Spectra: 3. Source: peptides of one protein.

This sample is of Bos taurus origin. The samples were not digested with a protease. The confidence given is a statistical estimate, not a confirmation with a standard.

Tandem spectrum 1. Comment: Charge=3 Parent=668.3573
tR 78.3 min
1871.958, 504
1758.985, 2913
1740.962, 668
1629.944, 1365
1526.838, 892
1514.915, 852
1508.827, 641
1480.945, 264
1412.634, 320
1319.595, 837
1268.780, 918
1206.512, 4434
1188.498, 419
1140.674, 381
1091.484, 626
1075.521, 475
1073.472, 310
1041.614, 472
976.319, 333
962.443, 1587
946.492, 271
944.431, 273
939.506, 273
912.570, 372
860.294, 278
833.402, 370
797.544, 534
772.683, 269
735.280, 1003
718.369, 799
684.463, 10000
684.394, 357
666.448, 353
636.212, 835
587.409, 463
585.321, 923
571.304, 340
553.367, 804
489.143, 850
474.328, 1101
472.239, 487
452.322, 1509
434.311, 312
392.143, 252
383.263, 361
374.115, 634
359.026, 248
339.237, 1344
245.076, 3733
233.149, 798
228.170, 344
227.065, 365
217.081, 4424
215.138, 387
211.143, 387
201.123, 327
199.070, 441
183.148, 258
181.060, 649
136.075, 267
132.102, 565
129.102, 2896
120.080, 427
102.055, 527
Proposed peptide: DEEDFVKVEDLPLKLTI (99%)
Peak annotations: 102.055 -> imm E | 120.080 -> imm F | 132.102 -> y1 | 183.148 -> internal-LP-CO | 211.143 -> internal-LP | 215.138 -> y2-H2O | 217.081 -> a2 | 227.065 -> b2-H2O | 228.170 -> internal-VK | 233.149 -> y2 | 245.076 -> b2 | 339.237 -> internal-PLK | 374.115 -> b3 | 392.143 -> internal-EDF | 452.322 -> internal-LPLK | 472.239 -> internal-KVED | 474.328 -> y4 | 489.143 -> b4 | 553.367 -> internal-PLKLT | 587.409 -> y5 | 636.212 -> b5 | 666.448 -> y6-H2O | 684.463 -> y6 | 735.280 -> b6 | 797.544 -> y7 | 912.570 -> y8 | 944.431 -> b8-H2O | 962.443 -> b8 | 1041.614 -> y9 | 1073.472 -> b9-H2O | 1091.484 -> b9 | 1140.674 -> y10 | 1188.498 -> b10-H2O | 1206.512 -> b10 | 1268.780 -> y11 | 1319.595 -> b11 | 1514.915 -> y13 | 1629.944 -> y14 | 1740.962 -> y15-H2O | 1758.985 -> y15 | 1871.958 -> b16

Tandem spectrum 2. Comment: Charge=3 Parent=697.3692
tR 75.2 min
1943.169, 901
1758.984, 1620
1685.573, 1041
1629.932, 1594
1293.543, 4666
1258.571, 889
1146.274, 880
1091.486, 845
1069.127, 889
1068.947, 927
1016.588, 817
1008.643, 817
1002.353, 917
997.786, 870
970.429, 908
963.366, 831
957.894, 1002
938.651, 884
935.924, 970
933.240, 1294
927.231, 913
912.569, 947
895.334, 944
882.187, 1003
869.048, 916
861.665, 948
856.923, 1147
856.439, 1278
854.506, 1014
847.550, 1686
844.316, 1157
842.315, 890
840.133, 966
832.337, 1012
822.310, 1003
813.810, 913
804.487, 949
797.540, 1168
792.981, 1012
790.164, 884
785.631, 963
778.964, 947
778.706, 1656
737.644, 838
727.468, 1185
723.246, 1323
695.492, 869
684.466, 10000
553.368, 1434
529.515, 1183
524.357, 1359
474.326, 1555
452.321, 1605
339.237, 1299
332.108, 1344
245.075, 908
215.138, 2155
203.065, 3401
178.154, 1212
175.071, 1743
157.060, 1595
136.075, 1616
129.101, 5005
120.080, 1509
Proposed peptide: SDEEDFVKVEDLPLKLTI (99%)
Peak annotations: 120.080 -> imm F | 175.071 -> a2 | 203.065 -> b2 | 215.138 -> y2-H2O | 332.108 -> b3 | 339.237 -> internal-PLK | 452.321 -> internal-LPLK | 474.326 -> y4 | 553.368 -> internal-PLKLT | 684.466 -> y6 | 723.246 -> b6 | 797.540 -> y7 | 822.310 -> b7 | 912.569 -> y8 | 1293.543 -> b11 | 1629.932 -> y14 | 1758.984 -> y15

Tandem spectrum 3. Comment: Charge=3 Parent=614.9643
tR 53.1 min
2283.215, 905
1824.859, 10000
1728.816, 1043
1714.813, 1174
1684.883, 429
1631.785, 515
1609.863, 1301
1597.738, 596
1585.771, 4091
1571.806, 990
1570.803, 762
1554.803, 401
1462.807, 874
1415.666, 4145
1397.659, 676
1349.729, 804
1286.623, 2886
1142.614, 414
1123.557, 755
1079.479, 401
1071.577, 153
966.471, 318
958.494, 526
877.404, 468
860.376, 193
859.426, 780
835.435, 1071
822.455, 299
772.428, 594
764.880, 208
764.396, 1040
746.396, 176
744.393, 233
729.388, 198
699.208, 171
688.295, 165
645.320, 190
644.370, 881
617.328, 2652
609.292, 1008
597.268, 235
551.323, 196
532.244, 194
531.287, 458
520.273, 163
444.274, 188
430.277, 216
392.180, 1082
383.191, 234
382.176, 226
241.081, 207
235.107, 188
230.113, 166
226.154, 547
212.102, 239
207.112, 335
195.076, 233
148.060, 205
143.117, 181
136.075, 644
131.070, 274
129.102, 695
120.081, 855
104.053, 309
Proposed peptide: NPSGKTEYMAFPKPFE (99%)
Peak annotations: 104.053 -> imm M | 120.081 -> imm F | 136.075 -> imm Y | 148.060 -> y1 | 195.076 -> b2-NH3 | 212.102 -> b2 | 392.180 -> y3 | 520.273 -> y4 | 617.328 -> y5 | 764.396 -> y6 | 835.435 -> y7 | 860.376 -> b8-NH3 | 877.404 -> b8 | 966.471 -> y8 | 1079.479 -> b10 | 1631.785 -> y14 | 1728.816 -> y15

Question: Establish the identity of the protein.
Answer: Pericentriolar material 1 (PCM1, A0A3Q1LX22).